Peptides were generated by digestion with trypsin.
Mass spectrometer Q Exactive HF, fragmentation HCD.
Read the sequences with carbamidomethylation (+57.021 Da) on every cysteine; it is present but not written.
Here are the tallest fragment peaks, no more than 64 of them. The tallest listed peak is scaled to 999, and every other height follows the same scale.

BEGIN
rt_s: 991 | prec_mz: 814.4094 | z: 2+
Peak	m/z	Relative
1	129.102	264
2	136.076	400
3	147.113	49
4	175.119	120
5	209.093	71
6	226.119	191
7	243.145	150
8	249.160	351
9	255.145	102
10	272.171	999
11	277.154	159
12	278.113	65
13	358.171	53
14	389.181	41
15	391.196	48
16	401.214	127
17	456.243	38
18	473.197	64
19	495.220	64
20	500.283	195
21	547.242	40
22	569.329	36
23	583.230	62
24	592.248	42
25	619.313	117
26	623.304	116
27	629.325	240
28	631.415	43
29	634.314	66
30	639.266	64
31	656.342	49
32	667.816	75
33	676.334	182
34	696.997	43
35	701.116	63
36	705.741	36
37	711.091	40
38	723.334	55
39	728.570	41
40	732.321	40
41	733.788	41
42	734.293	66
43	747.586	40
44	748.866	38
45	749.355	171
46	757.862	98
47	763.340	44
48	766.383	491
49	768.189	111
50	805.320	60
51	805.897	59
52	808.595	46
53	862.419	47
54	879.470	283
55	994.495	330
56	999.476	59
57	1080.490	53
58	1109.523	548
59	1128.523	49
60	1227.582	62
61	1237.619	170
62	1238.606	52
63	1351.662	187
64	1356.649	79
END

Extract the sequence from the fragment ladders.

Precursor m/z = 814.4094, charge = 2+, neutral mass = 1626.804 Da.

y series, C-terminal residue first, counted from water plus a proton (19.018):
y1 175.119: +156.101 = R
y2 272.171: +97.052 = P
y3 401.214: +129.043 = E
y4 500.283: +99.069 = V
y5 629.325: +129.042 = E
y6 766.383: +137.058 = H
y7 879.470: +113.087 = L/I
y8 994.495: +115.025 = D
y9 1109.523: +115.028 = D
y10 1237.619: +128.096 = K
y11 1351.662: +114.043 = N
MH+ minus the last y ion: 276.15 = a gap (could be L/I + Y, in either order)

Here is the b series, read from the N-terminus and starting from a proton (1.007):
b2 277.154: +276.147 = a gap (could be L/I + Y, in either order)
b3 391.196: +114.042 = N
b5 634.314: +243.118 = a gap (could be D + K, or G + W, or R + S, in either order)
b6 749.355: +115.041 = D
b7 862.419: +113.064 = L/I
b9 1128.523: +266.104 = a gap (could be E + H, in either order)
b11 1356.649: +228.126 = a gap (could be D + L/I, or E + V, in either order)
Interval from the last b ion to the full peptide (MH+ less H2O): 253.15 = a gap (could be P + R, in either order)

Together the steps give [276.147 Da]NKDDLHEVEPR, with each open stretch written as its mass. Read L as L or I.

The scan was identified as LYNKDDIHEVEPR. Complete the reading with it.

LY weighs 276.147, for the gap of 276.147.
The peptide's calculated mass is 1626.800 Da.

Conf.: 0.99
Matched peaks: imm(Y) 136.076; y1+ 175.119; internal NK 243.145; a2+ 249.160; y2-NH3+ 255.145; y2+ 272.171; b2+ 277.154; internal YN 278.113; internal NKD 358.171; b3+ 391.196; y3+ 401.214; internal NKDD 473.197; internal DIHE 495.220; y4+ 500.283; y10++ 619.313; y5+ 629.325; b5+ 634.314; y11-NH3++ 667.816; y11++ 676.334; b6-NH3+ 732.321; y12-H2O++ 748.866; b6+ 749.355; y12++ 757.862; y6+ 766.383; precursor-NH3++ 805.897; b7+ 862.419; y7+ 879.470; y8+ 994.495; y9+ 1109.523; b9+ 1128.523; y10+ 1237.619; y11+ 1351.662; b11+ 1356.649